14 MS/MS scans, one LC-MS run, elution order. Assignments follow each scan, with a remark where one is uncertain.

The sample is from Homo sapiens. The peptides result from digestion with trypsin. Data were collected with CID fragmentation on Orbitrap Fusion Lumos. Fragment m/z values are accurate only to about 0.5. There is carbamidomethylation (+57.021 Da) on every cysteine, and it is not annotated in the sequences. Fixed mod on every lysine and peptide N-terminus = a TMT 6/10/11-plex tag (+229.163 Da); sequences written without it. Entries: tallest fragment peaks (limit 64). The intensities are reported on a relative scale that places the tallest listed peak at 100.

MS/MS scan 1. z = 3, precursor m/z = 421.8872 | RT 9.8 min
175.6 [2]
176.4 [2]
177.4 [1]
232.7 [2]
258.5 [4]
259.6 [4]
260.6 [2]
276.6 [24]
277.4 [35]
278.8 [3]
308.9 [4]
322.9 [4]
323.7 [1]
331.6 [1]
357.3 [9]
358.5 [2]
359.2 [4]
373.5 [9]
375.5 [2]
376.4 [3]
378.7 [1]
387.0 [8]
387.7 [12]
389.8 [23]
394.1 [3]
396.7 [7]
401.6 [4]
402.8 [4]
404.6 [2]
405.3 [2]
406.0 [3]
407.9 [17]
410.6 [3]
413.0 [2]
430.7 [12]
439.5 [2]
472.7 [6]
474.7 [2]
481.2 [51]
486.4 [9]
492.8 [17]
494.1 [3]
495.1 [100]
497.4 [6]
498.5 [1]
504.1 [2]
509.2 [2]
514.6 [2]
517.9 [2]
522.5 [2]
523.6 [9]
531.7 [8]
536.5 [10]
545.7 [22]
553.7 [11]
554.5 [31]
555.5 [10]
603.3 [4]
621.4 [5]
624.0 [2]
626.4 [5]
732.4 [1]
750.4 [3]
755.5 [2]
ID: QREESETR
Match probability: 75%
Peaks accounted for:
- y5+, 621.4
- y6+, 750.4
- b5++, 430.7
- b6++, 495.1
- b7++, 545.7
- b2-NH3+, 497.4
- b3-NH3+, 626.4
- b7-H2O++, 536.5
- b2-NH3+ isotope, 498.5

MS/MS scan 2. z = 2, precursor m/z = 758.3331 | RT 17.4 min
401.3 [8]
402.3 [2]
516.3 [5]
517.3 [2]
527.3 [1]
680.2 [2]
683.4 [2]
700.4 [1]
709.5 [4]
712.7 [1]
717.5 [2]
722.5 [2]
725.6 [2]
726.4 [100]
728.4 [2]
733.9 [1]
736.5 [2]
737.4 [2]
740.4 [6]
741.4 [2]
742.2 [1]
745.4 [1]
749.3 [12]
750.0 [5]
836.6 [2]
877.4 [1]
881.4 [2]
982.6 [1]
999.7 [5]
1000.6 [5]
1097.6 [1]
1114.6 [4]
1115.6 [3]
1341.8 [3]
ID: EM[Oxidation]ESCTSAAER
Match probability: 90%
Chemical formula: C55[13C]4H99N16[15N]O25S2
Cleavages seen: 3 of 10
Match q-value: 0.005
Protein's organism: Homo sapiens
Peaks accounted for:
- y8+, 881.4
- b4+, 722.5
- b10+, 1341.8
- y5-NH3+, 516.3
- prec-H2O++, 749.3
- y5-NH3+ isotope, 517.3

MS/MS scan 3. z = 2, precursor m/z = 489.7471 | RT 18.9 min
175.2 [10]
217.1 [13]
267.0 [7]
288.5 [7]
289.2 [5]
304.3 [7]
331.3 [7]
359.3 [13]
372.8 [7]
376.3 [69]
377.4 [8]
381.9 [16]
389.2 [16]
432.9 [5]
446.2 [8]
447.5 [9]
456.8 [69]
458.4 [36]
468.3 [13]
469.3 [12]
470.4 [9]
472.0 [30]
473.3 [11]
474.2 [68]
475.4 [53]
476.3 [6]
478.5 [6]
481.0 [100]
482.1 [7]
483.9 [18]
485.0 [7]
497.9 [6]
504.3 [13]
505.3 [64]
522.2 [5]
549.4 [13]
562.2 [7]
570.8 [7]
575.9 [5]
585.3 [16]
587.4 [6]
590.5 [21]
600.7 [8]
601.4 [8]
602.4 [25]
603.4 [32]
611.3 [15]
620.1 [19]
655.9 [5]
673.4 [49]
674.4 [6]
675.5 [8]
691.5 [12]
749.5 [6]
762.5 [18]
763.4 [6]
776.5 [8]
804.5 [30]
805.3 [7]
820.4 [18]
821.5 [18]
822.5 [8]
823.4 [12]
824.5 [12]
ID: EDGAAMR
Match probability: 55%
Peaks accounted for:
- y1+, 175.2
- y5+, 505.3
- b1+, 359.3
- b2+, 474.2
- b4+, 602.4
- b5+, 673.4
- b6+, 804.5
- a1+, 331.3
- prec-H2O++, 481.0
- b5+ isotope, 674.4
- b6+ isotope, 805.3

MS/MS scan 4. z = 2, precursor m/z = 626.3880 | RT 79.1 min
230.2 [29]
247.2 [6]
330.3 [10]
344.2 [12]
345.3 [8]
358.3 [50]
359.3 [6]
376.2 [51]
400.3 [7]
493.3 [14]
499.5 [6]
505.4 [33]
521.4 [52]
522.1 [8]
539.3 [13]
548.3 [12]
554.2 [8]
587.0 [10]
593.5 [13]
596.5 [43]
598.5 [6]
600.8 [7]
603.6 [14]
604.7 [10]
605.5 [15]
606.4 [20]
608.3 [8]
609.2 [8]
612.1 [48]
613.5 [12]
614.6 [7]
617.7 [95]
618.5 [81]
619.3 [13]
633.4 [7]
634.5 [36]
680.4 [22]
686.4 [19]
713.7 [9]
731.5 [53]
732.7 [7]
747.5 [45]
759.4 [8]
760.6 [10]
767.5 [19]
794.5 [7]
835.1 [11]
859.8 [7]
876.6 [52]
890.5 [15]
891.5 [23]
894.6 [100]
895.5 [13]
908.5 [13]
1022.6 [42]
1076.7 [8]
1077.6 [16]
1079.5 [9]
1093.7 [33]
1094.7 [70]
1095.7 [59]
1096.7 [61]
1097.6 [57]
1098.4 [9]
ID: YAGLLEK
Match probability: 60%
Peaks accounted for:
- y1+, 376.2
- y2+, 505.4
- y4+, 731.5
- b3+, 521.4
- b4+, 634.5
- b5+, 747.5
- b6+, 876.6
- y1-H2O+, 358.3
- a3+, 493.3
- a4+, 606.4
- prec-H2O++, 617.7
- y4+ isotope, 732.7

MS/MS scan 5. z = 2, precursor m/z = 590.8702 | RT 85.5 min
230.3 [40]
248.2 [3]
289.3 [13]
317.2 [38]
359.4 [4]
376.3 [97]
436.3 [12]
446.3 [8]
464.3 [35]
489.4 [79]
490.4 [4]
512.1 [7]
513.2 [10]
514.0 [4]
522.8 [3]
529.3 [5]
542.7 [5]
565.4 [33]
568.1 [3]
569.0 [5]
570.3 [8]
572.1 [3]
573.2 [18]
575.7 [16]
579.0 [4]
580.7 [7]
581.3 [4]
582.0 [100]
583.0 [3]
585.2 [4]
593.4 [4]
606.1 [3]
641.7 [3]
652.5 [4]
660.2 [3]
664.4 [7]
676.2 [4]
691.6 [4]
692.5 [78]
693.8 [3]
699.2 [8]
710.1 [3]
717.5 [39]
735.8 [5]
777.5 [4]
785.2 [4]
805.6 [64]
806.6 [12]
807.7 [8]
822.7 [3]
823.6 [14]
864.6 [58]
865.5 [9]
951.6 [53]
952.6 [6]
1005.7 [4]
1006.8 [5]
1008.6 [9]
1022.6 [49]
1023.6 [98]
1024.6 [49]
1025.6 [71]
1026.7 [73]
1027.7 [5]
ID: no reliable match

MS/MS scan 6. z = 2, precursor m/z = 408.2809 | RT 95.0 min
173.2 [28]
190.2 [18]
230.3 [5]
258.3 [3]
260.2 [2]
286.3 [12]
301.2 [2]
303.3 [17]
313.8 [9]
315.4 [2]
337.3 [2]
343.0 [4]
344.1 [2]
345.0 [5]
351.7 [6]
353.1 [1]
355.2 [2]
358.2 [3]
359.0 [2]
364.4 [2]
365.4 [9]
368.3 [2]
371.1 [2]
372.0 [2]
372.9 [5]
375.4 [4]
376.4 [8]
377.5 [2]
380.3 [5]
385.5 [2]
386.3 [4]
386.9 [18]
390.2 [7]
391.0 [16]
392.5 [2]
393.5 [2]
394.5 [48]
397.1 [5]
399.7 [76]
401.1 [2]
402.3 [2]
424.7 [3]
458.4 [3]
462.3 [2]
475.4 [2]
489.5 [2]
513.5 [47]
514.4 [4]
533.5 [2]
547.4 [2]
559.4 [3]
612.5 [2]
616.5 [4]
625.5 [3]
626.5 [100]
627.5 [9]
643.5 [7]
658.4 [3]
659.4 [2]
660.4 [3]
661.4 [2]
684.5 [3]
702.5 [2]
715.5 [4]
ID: no peptide assigned

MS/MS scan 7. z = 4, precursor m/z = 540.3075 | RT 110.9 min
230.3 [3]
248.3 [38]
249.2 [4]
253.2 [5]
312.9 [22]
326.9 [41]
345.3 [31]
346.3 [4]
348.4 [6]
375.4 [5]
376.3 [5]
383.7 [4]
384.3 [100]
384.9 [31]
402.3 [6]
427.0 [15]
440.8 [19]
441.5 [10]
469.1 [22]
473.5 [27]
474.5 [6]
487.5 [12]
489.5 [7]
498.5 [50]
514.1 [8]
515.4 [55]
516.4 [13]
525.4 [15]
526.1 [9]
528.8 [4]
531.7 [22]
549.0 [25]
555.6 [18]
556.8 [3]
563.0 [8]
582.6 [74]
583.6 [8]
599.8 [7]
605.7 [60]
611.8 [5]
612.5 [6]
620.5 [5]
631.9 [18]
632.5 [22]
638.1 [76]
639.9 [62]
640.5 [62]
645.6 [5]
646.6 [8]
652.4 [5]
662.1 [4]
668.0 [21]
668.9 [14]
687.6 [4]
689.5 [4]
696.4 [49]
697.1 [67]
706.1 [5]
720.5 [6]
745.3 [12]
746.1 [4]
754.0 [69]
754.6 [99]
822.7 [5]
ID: none found

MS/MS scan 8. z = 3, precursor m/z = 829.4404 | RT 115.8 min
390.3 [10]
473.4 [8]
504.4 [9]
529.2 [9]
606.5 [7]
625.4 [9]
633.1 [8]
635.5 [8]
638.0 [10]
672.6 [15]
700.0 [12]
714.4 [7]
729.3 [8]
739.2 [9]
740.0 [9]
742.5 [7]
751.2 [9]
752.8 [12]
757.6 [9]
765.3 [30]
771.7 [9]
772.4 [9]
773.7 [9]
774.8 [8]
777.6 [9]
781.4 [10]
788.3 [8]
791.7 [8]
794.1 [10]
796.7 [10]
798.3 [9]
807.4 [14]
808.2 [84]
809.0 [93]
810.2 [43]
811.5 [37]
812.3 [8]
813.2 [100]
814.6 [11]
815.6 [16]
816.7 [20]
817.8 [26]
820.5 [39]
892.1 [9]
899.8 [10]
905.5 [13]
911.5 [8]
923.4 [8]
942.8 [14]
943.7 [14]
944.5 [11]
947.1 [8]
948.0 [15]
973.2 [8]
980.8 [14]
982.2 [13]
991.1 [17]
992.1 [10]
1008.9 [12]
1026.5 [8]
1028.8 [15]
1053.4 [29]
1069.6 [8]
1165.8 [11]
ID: not identified

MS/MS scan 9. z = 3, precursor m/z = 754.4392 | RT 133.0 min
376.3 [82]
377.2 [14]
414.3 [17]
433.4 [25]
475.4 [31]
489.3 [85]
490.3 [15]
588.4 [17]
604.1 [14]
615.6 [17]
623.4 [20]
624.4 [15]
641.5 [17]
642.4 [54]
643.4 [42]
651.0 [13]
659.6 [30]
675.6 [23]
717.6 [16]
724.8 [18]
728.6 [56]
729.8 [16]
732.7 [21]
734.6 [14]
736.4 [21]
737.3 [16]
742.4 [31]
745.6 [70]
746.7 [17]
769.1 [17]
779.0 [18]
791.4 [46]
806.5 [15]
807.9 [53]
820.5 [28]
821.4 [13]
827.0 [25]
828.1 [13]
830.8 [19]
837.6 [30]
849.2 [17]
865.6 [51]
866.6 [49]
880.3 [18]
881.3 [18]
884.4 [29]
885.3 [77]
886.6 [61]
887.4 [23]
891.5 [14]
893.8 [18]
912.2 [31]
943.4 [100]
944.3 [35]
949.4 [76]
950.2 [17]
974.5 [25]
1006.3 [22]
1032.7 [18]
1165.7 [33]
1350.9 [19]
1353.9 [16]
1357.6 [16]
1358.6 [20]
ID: unknown

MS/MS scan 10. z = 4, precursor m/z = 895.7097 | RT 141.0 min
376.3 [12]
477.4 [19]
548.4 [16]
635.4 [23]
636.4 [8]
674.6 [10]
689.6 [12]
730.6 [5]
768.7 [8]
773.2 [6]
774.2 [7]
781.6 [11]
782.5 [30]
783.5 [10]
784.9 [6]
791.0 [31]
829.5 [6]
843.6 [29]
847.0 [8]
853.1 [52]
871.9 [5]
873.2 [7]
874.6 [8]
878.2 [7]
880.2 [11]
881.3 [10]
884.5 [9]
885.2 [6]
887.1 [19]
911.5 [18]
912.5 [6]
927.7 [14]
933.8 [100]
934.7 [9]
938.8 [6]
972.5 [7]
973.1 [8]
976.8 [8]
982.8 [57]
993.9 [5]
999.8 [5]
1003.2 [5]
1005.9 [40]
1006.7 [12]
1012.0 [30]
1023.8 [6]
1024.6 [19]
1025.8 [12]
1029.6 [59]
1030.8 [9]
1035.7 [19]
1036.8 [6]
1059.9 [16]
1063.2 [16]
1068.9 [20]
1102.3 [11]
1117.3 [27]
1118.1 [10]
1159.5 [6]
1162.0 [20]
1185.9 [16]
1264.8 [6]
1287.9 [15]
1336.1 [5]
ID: VATTAGLYGSNLMEHTEIDHWLEFSATK
Match probability: 99%
Chemical formula: C155[13C]8H249N37[15N]2O49S
Cleavages seen: 17 of 27
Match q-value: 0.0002
Protein's organism: Homo sapiens
Peaks accounted for:
- y1+, 376.3
- y2+, 477.4
- y3+, 548.4
- y4+, 635.4
- y5+, 782.5
- y6+, 911.5
- y7+, 1024.6
- y9++, 674.6
- y16++, 1102.3
- y20++, 1287.9
- b6+, 730.6
- b7+, 843.6
- b11+, 1264.8
- b12++, 689.6
- b16++, 938.8
- b17++, 1003.2
- b18++, 1059.9
- b19++, 1117.3
- b20++, 1185.9
- b20+++, 791.0
- b23+++, 933.8
- b24+++, 982.8
- b25+++, 1012.0
- b27+++, 1068.9
- a9+, 1035.7
- y12++ or b21+++, 853.1
- y4+ isotope, 636.4
- y5+ isotope, 783.5
- y6+ isotope, 912.5
- y7+ isotope, 1025.8

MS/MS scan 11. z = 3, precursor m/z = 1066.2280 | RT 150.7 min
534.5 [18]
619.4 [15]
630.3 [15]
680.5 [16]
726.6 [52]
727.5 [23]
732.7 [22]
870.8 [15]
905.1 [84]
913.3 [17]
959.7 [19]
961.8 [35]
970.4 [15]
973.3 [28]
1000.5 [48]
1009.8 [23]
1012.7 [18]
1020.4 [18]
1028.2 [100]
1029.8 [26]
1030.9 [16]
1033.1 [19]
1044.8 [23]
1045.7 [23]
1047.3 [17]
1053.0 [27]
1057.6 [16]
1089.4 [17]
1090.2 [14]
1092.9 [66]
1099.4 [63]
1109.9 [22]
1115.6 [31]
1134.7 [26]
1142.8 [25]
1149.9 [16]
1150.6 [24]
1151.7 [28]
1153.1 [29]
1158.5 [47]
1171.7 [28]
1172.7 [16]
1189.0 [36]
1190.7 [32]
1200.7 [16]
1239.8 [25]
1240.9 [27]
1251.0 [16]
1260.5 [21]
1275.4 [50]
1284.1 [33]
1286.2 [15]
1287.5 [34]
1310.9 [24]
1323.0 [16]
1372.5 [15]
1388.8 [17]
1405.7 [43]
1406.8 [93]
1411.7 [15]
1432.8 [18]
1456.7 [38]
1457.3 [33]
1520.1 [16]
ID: RPQLDLDILSSLIDLCDSPVSPAEASR
Match probability: 90%
Chemical formula: C134[13C]4H231N36[15N]O47S
Cleavages seen: 9 of 26
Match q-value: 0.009
Protein's organism: Homo sapiens
Peaks accounted for:
- y6+, 630.3
- y9+, 913.3
- y10+, 1000.5
- y11+, 1115.6
- y12+, 1275.4
- y13+, 1388.8
- b7++, 534.5
- b14++, 905.1
- b15++, 961.8
- b17++, 1099.4
- b18++, 1142.8
- b20++, 1240.9
- b21++, 1284.1
- b24++, 1432.8

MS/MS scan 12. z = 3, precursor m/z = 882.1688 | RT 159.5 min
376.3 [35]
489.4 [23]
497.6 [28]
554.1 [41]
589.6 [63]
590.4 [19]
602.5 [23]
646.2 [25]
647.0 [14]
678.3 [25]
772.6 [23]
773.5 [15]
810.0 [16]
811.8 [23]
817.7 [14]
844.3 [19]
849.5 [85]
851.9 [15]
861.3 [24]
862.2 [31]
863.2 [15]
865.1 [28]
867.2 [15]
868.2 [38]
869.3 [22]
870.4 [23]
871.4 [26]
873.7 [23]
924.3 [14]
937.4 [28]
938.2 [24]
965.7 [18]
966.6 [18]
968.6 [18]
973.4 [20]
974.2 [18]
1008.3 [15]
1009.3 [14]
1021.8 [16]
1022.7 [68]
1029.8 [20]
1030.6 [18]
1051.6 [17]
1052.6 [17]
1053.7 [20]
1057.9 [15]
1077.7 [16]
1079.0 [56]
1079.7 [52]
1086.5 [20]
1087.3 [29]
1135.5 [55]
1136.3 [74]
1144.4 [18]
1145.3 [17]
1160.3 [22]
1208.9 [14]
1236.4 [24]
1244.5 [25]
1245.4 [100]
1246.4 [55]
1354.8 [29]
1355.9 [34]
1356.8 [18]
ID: unassigned

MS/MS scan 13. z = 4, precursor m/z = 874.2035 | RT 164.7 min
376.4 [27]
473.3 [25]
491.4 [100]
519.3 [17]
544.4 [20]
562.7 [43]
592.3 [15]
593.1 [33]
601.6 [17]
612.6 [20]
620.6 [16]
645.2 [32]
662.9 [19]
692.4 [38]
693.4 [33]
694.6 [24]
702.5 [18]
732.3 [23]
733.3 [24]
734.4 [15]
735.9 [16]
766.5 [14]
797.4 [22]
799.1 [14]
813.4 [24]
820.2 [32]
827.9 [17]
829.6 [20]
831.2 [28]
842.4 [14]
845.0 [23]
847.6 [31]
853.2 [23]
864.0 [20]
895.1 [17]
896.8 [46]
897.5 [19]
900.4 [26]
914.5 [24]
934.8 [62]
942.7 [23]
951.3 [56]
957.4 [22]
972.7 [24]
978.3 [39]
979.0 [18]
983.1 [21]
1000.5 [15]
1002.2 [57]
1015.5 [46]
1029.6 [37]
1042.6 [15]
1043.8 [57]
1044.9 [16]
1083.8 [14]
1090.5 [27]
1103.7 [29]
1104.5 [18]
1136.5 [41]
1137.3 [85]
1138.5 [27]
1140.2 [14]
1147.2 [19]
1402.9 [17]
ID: STNLLAAETASLEEQLQGWGEVMLMADK
Match probability: 90%
Chemical formula: C146[13C]8H251N35[15N]2O50S2
Cleavages seen: 12 of 27
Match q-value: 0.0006
Protein's organism: Homo sapiens
Peaks accounted for:
- y1+, 376.4
- y2+, 491.4
- y3+, 562.7
- y12++, 797.4
- y17++, 1103.7
- y18++, 1147.2
- b6+, 829.6
- b7+, 900.4
- b8+, 1029.6
- b16++, 951.3
- b17++, 1015.5
- b18++, 1043.8
- b19++, 1136.5
- y2-H2O+, 473.3
- y3-H2O+, 544.4
- b4+ or b11++, 645.2

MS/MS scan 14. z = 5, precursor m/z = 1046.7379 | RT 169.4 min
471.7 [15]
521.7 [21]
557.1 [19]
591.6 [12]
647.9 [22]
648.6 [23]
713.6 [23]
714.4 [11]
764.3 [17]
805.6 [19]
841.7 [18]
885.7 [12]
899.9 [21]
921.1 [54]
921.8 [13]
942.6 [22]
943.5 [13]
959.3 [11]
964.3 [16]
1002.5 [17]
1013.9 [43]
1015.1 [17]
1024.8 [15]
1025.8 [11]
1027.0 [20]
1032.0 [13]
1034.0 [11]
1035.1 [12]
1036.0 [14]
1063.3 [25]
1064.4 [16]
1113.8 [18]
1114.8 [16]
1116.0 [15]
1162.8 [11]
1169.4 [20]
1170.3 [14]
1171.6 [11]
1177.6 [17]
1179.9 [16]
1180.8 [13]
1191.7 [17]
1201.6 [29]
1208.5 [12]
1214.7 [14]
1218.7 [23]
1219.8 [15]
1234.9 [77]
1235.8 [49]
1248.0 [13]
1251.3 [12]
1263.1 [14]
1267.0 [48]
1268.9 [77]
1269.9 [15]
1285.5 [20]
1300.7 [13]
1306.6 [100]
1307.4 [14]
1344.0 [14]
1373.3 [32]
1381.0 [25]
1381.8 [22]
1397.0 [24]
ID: unassigned